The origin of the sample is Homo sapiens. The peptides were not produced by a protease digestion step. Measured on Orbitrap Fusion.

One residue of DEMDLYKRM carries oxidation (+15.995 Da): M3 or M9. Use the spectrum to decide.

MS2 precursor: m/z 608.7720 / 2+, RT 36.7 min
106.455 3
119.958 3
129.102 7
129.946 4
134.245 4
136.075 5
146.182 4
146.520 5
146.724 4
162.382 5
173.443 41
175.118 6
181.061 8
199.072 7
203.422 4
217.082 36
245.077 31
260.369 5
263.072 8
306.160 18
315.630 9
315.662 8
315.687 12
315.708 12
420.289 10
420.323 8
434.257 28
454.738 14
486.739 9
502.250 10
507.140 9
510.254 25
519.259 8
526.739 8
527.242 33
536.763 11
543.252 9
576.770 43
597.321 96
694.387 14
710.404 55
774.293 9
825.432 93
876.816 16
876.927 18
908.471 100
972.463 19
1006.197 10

The modified site is M3, giving DEM[+15.9949]DLYKRM. Evidence: y4 at 597.321, y5 at 710.404 and y6 at 825.432. Fits M3. Does not fit M9.

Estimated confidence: very high, 99%
Fragment assignments: [(136.075, "imm Y"), (217.082, "a2"), (245.077, "b2"), (263.072, "int(M[+15.9949]D)"), (306.160, "y2"), (434.257, "y3"), (454.738, "y7-CH4SO^2"), (486.739, "y7^2"), (507.140, "b4"), (576.770, "precursor-CH4SO^2"), (597.321, "y4"), (710.404, "y5"), (825.432, "y6"), (908.471, "y7-CH4SO"), (972.463, "y7")]